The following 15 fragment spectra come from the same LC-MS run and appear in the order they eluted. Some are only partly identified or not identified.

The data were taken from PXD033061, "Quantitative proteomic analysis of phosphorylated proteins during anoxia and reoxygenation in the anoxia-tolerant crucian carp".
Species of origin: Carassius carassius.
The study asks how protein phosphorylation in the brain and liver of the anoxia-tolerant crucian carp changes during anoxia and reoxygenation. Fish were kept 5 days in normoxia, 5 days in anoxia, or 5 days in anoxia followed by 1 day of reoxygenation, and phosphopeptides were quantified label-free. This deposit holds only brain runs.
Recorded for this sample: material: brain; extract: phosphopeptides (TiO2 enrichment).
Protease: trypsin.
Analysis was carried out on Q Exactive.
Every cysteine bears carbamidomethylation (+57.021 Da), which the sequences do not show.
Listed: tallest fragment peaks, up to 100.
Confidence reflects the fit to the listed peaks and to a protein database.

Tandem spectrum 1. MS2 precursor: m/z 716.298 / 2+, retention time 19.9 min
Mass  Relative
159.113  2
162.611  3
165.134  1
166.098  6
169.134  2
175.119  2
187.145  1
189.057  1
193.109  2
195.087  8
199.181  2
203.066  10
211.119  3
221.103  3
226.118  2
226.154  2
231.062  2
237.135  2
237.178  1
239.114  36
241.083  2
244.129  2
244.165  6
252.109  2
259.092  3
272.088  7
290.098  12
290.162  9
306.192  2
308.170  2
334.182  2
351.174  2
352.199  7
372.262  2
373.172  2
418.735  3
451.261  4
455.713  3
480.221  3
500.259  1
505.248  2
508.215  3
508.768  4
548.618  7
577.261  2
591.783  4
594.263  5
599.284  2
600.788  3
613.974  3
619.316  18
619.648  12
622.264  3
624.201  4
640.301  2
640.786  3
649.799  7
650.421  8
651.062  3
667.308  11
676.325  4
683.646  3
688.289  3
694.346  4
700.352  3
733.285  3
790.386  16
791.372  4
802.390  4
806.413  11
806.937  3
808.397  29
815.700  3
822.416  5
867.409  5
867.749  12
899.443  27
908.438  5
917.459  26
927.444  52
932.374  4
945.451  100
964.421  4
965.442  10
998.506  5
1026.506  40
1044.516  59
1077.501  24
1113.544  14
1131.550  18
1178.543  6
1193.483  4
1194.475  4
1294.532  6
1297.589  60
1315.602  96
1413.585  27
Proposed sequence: HTLVNENHVSS(+79.97)D
Conf.: 0.95
Next best: HTLVNENHVS(+79.97)SD (0.05)
Measured neutral mass: 1430.581 Da
Explained peaks for the first candidate:
945.451,b(8)
1044.516,b(9)
927.444,b(8)-H2O
1026.506,b(9)-H2O
239.114,b(2)
808.397,b(7)
917.459,a(8)
1131.550,b(10)
790.386,b(7)-H2O
1113.544,b(10)-H2O
290.098,y(3)-H3PO4
667.308,p-H3PO4++
203.066,y(2)-H3PO4
352.199,b(3)
1294.532,y(11)
624.201,y(5)
694.346,b(6)
791.372,b(7)-NH3
1193.483,y(10)
451.261,b(4)
211.119,a(2)
600.788,b(11)-H3PO4++
221.103,b(2)-H2O
480.221,internal-ENHV
252.109,internal-NH
237.135,internal-HV
334.182,b(3)-H2O

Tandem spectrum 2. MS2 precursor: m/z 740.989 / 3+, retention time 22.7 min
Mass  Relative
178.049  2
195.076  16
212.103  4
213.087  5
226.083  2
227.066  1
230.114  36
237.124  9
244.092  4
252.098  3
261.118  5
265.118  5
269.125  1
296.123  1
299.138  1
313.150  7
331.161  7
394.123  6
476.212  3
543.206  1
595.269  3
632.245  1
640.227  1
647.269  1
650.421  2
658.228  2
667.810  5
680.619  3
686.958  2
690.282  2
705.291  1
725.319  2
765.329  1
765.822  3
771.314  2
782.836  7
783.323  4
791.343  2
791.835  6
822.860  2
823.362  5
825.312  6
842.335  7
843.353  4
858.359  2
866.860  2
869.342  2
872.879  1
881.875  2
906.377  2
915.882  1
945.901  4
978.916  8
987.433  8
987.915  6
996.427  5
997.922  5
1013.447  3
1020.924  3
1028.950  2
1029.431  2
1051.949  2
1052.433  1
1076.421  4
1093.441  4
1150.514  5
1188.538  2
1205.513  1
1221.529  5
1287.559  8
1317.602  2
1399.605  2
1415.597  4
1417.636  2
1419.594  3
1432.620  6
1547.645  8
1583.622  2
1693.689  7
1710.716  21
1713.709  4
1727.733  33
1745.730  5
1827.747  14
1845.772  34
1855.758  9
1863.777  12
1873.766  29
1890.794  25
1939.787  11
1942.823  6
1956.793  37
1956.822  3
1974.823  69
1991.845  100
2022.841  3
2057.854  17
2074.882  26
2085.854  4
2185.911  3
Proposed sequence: no confident match
Measured neutral mass: 2219.945 Da

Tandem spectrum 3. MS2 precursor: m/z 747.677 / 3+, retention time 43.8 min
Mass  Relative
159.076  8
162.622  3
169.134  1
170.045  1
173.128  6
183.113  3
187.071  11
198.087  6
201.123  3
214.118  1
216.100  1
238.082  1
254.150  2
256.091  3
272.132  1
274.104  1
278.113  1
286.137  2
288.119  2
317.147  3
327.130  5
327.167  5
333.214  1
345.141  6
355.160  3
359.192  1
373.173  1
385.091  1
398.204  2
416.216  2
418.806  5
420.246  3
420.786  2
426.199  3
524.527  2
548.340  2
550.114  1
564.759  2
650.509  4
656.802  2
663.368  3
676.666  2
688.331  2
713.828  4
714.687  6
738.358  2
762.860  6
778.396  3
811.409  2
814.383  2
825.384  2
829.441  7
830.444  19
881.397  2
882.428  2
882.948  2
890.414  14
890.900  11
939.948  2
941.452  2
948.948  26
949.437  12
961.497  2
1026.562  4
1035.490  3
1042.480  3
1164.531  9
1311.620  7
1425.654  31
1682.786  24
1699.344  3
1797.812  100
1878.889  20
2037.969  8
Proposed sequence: GTGEVN(+0.98)GTVNFEQEDDKSSVK
Conf.: 0.90
Measured neutral mass: 2240.009 Da
Explained peaks:
1797.812,y(16)
1425.654,y(12)
948.948,y(17)++
1682.786,y(15)
1878.889,y(17)-H2O
890.414,y(8)-NH3
187.071,internal-GE
890.900,y(16)-NH3++
1164.531,y(10)
159.076,b(2)
1311.620,y(11)
762.860,y(13)++
198.087,b(3)-H2O
173.128,internal-TV-CO
345.141,b(4)
327.130,b(4)-H2O
1035.490,y(9)
778.396,y(7)
201.123,internal-TV
420.246,y(4)
663.368,y(6)
426.199,b(5)-H2O
317.147,a(4)
256.091,internal-N(+0.98)GT-H2O
183.113,internal-TV-H2O
548.340,y(5)
939.948,y(17)-H2O++
288.119,internal-TGE
274.104,internal-N(+0.98)GT
214.118,internal-VN
333.214,y(3)
216.100,b(3)
373.173,internal-VN(+0.98)GT

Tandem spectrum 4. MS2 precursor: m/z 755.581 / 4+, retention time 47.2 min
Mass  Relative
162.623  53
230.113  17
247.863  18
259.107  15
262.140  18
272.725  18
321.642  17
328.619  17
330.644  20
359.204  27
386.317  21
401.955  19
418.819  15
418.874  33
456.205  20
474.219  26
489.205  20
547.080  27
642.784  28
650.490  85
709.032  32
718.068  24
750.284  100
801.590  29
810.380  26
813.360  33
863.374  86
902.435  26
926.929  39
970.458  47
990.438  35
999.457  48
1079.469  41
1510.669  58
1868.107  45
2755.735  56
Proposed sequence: HTSYTCICGSGNNSSILHYGHAGAPN(+0.98)DK
Conf.: 0.85
Next best: something unlisted (0.15)
Measured neutral mass: 3018.295 Da
Explained peaks:
750.284,b(6)
863.374,b(7)
970.458,y(19)++
926.929,y(18)++
990.438,y(20)-NH3++
810.380,y(8)
474.219,y(4)
489.205,b(4)
456.205,y(4)-H2O
262.140,y(2)

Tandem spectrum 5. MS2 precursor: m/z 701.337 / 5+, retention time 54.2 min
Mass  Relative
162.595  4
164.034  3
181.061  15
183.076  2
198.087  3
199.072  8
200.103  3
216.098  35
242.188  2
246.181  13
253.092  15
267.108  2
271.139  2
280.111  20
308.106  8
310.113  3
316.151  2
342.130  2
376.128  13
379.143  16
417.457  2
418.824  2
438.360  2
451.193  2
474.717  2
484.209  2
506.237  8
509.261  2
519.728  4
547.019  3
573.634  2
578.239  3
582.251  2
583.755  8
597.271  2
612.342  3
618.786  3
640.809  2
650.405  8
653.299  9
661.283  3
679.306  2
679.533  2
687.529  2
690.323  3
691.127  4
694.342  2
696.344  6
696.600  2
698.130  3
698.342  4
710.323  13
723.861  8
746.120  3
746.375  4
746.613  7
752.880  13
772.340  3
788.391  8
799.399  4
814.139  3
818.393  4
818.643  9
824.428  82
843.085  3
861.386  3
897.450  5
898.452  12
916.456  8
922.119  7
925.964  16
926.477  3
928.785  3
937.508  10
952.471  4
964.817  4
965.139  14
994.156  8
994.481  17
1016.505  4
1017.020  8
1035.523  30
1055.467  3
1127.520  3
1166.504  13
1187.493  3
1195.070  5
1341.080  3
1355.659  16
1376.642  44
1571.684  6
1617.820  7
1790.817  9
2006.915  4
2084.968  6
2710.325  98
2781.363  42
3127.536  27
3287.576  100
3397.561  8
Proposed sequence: SQCFAQAPSHED(+14.02)VSLDVLKPEDHHEEKEVK
Conf.: 0.20
Next best: SQCFAQAPSHE(+14.02)DVSLDVLKPEDHHEEKEVK (0.20); something unlisted (0.60)
Measured neutral mass: 3501.649 Da
Explained peaks for the first candidate:
3287.576,y(28)
2710.325,y(23)
1376.642,y(11)
2781.363,y(24)
216.098,b(2)
1035.523,y(8)
3127.536,y(27)
280.111,internal-CF-CO
379.143,internal-CFA
1355.659,y(23)++
253.092,internal-DH
376.128,b(3)
246.181,y(2)
752.880,y(12)++
898.452,y(7)
308.106,internal-CF
916.456,y(15)++
199.072,b(2)-NH3
3397.561,y(29)-H2O
994.156,y(26)+++
1617.820,y(13)
1016.505,y(17)++
200.103,internal-AQ
198.087,b(2)-H2O
509.261,y(8)-H2O++
451.193,internal-PSHE
679.306,internal-PSHED(+14.02)V
267.108,internal-HE
342.130,internal-PED
316.151,internal-D(+14.02)VS
242.188,internal-LK
271.139,internal-AQA

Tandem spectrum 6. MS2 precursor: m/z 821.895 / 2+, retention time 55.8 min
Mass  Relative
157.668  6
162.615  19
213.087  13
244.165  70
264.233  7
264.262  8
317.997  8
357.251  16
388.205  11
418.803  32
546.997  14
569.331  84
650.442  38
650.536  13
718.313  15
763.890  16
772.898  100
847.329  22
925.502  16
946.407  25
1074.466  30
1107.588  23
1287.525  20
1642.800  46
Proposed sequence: AQTHS(+79.97)LEVQPDLPK
Conf.: 0.60
Next best: AQT(+79.97)HSLEVQPDLPK (0.30)
Measured neutral mass: 1641.775 Da
Explained peaks for the first candidate:
569.331,y(5)
244.165,y(2)
1074.466,b(9)
946.407,b(8)
847.329,b(7)
925.502,y(8)
357.251,y(3)
213.087,internal-PD

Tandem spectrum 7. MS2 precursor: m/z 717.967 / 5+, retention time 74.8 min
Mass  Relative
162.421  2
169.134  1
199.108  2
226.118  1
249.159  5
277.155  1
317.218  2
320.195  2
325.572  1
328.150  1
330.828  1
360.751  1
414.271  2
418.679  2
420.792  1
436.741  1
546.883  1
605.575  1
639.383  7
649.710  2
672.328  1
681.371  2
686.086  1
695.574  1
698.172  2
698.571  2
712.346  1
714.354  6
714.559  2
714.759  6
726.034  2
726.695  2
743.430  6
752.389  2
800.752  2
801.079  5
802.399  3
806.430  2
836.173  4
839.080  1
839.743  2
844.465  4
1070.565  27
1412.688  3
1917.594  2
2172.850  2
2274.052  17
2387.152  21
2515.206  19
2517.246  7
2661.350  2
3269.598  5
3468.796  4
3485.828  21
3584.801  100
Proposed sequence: DRLPSFRPERPRS(+79.97)PNQMEIKPETPTLDAVK as its M+1 isotope
Conf.: 0.55
Next best: something unlisted (0.45)
Measured neutral mass: 3584.799 Da (M+1 peak)
Explained peaks:
3584.801,p
1070.565,y(10)
2387.152,b(19)
2515.206,b(20)
2274.052,b(18)
743.430,y(7)
714.759,p-NH3^5 M+2
714.354,p-NH3^5
844.465,y(8)
1412.688,b(23)-H2O++
698.172,p-H3PO4^5
714.559,p-NH3^5 M+1
317.218,y(3)
328.150,internal-PET
839.080,b(20)+++
436.741,b(7)++

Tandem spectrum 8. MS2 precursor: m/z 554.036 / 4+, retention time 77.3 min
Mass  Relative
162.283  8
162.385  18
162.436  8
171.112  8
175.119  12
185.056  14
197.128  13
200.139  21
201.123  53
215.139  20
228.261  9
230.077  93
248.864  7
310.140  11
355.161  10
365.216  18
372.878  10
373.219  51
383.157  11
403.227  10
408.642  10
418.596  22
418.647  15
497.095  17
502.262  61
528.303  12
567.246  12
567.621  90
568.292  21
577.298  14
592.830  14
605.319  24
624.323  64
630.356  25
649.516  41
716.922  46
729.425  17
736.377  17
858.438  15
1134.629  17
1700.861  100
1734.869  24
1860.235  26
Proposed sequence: NN(+0.98)LGISENHVYLEVKEPTR
Conf.: 0.60
Next best: N(+0.98)NLGISENHVYLEVKEPTR (0.30)
Measured neutral mass: 2212.115 Da
Explained peaks for the first candidate:
1700.861,y(14)
230.077,b(2)
567.621,y(14)+++
624.323,y(16)+++
502.262,y(4)
201.123,internal-IS
373.219,y(3)
630.356,y(5)
605.319,y(15)+++
365.216,y(6)++
729.425,y(6)
175.119,y(1)
383.157,b(4)-NH3
171.112,internal-LG

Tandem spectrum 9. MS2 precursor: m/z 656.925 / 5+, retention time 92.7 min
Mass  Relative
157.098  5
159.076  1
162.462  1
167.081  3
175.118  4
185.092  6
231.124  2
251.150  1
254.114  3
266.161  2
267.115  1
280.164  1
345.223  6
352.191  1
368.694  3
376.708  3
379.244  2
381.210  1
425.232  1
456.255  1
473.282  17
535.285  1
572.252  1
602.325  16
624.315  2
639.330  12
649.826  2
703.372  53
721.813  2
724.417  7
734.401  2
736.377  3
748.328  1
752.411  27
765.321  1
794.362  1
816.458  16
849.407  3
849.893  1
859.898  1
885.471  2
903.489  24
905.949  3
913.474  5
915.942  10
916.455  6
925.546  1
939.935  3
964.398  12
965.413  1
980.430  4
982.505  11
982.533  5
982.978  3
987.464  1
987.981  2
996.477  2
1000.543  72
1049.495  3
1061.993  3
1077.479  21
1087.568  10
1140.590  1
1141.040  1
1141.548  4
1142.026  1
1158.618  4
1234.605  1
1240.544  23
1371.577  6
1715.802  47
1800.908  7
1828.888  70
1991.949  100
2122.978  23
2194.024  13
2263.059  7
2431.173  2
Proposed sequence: unidentified
Measured neutral mass: 3279.589 Da

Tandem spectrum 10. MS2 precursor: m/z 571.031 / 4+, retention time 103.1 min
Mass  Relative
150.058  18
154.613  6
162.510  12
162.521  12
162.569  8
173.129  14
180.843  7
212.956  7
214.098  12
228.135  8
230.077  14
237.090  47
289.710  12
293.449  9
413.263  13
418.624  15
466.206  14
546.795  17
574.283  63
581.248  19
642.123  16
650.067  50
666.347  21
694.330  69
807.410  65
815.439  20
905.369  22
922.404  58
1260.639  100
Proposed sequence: NN(+0.98)VHINDNVLNMSHEFGVVK
Conf.: 0.50
Next best: N(+0.98)NVHINDNVLNMSHEFGVVK (0.40)
Measured neutral mass: 2280.095 Da
Explained peaks for the first candidate:
1260.639,y(11)
574.283,y(10)++
922.404,b(8)
905.369,b(8)-NH3
815.439,y(7)
173.129,y(3)++
230.077,b(2)
466.206,b(4)
228.135,internal-IN

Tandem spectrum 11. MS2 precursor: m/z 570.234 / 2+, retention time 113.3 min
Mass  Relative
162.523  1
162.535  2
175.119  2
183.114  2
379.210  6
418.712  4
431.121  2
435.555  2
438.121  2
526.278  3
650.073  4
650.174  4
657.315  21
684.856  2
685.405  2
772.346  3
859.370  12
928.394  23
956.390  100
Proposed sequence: IS(+79.97)SDMFFGR
Conf.: 0.98
Measured neutral mass: 1138.453 Da
Explained peaks:
928.394,y(8)-H3PO4
657.315,y(5)
859.370,y(7)
379.210,y(3)
526.278,y(4)
772.346,y(6)
183.114,b(2)-H3PO4
175.119,y(1)

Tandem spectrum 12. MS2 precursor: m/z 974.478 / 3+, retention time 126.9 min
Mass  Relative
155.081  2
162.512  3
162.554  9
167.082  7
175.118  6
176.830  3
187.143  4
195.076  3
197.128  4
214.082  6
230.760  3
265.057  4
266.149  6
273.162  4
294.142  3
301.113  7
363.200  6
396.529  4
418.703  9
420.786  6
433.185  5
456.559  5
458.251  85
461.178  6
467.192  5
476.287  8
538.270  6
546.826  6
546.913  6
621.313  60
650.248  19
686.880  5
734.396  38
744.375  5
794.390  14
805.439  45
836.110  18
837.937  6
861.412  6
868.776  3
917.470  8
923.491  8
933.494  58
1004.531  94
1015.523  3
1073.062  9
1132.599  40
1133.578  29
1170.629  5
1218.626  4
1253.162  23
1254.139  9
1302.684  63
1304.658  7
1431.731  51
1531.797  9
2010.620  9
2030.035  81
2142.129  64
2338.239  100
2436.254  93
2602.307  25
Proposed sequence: SGSSPS(+79.97)PVLGQGEKVEGLQAQALYPWR
Conf.: 0.85
Next best: something unlisted (0.15)
Measured neutral mass: 2920.412 Da
Explained peaks:
1004.531,y(8)
458.251,y(3)
2030.035,y(18)
1302.684,y(11)
621.313,y(4)
933.494,y(7)
1431.731,y(12)
805.439,y(6)
1132.599,y(9)
734.396,y(5)
1253.162,y(23)-H3PO4++
794.390,b(9)-H3PO4
301.113,b(4)-H2O
214.082,b(3)-H2O
461.178,internal-PS(+79.97)PV
175.118,y(1)
265.057,internal-PS(+79.97)
197.128,internal-PV
1015.523,y(18)++

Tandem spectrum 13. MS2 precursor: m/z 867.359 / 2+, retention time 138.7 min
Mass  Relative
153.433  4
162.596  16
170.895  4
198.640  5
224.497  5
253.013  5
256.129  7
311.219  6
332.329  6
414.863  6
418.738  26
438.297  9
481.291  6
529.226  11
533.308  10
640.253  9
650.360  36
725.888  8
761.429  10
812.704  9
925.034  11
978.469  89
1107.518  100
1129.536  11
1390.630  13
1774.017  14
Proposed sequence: SSADS(+79.97)VEGCLDCLLK
Conf.: 0.55
Next best: S(+79.97)SADSVEGCLDCLLK (0.20); SS(+79.97)ADSVEGCLDCLLK (0.15)
Measured neutral mass: 1732.703 Da
Explained peaks for the first candidate:
1107.518,y(9)
978.469,y(8)
1390.630,y(12)-H3PO4
529.226,b(6)-H3PO4
533.308,y(4)
761.429,y(6)

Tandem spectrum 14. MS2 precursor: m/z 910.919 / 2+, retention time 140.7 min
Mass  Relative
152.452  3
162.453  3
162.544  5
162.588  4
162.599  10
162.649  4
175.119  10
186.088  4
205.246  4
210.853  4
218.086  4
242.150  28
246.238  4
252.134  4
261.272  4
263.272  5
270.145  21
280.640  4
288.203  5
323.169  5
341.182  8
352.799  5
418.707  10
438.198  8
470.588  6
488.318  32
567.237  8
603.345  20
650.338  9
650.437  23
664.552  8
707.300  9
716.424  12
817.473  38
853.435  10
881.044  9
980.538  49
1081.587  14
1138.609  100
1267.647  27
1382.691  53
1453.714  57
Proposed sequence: S(+79.97)SIADEGTYTLDSIIR
Conf.: 0.55
Next best: SS(+79.97)IADEGTYTLDSIIR (0.45)
Measured neutral mass: 1819.823 Da
Explained peaks for the first candidate:
1138.609,y(10)
1453.714,y(13)
980.538,y(8)
817.473,y(7)
488.318,y(4)
1267.647,y(11)
270.145,b(3)-H3PO4
603.345,y(5)
1081.587,y(9)
716.424,y(6)
175.119,y(1)
341.182,b(4)-H3PO4
288.203,y(2)

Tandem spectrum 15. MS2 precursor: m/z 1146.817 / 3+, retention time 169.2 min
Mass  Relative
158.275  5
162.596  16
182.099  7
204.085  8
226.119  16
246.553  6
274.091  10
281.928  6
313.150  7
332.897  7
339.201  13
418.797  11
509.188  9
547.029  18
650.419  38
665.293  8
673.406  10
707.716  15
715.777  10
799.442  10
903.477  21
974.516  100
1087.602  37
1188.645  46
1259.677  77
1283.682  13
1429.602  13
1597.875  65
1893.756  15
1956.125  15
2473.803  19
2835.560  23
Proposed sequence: HSHM(+15.99)SS(+79.97)S(+79.97)GS(+79.97)INMLESPQLATLADDVTAALAK
Conf.: 0.10
Next best: HSHM(+15.99)S(+79.97)S(+79.97)SGS(+79.97)INMLESPQLATLADDVTAALAK (0.10); HSHM(+15.99)S(+79.97)SS(+79.97)GS(+79.97)INMLESPQLATLADDVTAALAK (0.10); HSHM(+15.99)S(+79.97)S(+79.97)S(+79.97)GSINMLESPQLATLADDVTAALAK (0.10); something unlisted (0.60)
Measured neutral mass: 3437.429 Da
Explained peaks for the first candidate:
974.516,y(10)
1259.677,y(13)
1597.875,y(16)
1188.645,y(12)
1087.602,y(11)
903.477,y(9)
226.119,internal-PQ
707.716,b(12)-H3PO4++
339.201,internal-PQL
799.442,y(16)++
509.188,b(4)
313.150,internal-SPQ